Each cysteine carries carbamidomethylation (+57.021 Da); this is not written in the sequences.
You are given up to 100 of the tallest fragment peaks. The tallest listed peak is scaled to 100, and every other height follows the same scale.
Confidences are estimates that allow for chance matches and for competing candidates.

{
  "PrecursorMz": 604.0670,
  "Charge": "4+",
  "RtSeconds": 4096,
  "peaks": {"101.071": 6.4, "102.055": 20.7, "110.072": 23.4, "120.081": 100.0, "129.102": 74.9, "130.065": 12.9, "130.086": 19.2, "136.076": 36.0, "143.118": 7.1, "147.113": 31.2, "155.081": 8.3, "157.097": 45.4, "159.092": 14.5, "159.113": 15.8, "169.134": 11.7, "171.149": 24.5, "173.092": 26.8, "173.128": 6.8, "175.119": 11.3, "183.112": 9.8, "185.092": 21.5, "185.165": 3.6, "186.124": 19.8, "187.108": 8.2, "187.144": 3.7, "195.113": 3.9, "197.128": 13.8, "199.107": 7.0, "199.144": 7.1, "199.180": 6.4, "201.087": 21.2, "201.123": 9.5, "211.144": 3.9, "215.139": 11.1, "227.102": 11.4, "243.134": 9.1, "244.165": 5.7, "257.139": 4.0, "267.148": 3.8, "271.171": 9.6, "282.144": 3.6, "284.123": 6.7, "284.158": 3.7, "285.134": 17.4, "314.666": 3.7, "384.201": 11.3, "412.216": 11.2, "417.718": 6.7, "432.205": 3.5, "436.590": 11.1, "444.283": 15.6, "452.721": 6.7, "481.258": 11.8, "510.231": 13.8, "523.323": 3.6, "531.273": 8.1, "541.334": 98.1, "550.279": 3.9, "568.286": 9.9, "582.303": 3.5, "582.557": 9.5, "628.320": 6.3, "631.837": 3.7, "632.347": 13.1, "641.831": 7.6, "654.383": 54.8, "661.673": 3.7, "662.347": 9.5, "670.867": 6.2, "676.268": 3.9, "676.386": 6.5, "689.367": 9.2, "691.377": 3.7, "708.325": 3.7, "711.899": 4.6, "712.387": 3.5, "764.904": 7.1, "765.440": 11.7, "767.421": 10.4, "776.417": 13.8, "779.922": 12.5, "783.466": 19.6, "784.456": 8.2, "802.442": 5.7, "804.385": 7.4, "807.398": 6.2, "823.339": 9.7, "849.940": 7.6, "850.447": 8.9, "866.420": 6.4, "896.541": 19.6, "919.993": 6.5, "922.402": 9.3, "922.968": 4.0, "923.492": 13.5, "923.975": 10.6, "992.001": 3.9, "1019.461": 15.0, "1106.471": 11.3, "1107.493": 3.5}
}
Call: SPVFHFFEDPEGKIELPPSLK
Reliability: almost certain, 99%
Other contenders: none close
Modified residues: none
Molecular formula: C115H169N25O32
Matched intensity: 66%
Bond coverage: 13 of 20
Source protein: Androglobin (ADGB, Q8N7X0)
Location: 76-96
Order not fixed by the main ion series: S1-P2, P10-K13, E15-L16, P18-L20
Peak assignments:
y1	147.113
y4	444.283
y5	541.334
y5^2	271.171
y7	783.466
y8	896.541
y12^2	654.383
y12^3	436.590
y13^2	711.899
y14^2	776.417
y15^2	849.940
y16^2	923.492
y17^2	992.001
y17^3	661.673
b2	185.092
b3	284.158
b5	568.286
y1-H2O	129.102
y1-NH3	130.086
y5-H2O	523.323
y7-H2O	765.440
y14-H2O^2	767.421
b5-H2O	550.279
b14-NH3^2	807.398
a2	157.097
internal PV-CO	169.134
internal SL-CO	173.128
internal SL-H2O	183.112
internal GK	186.124
internal PP	195.113
internal PV	197.128
internal PE-CO	199.107
internal SL	201.123
internal LP	211.144
internal IE-CO	215.139
internal PE	227.102
internal IE	243.134
internal FH-CO	257.139
internal PPS	282.144
internal PEG	284.123
internal FH	285.134
internal VFH	384.201
internal PEGK	412.216
internal FHF	432.205
internal PVFH	481.258
internal VFHF	531.273
internal PVFHF	628.320
immonium E	102.055
immonium H	110.072
immonium F	120.081
y15^2 iso1	850.447

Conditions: The sample is from Homo sapiens. Sample details: material: ejaculated spermatozoa. The peptides come from proteins digested with trypsin. Fragmentation by HCD.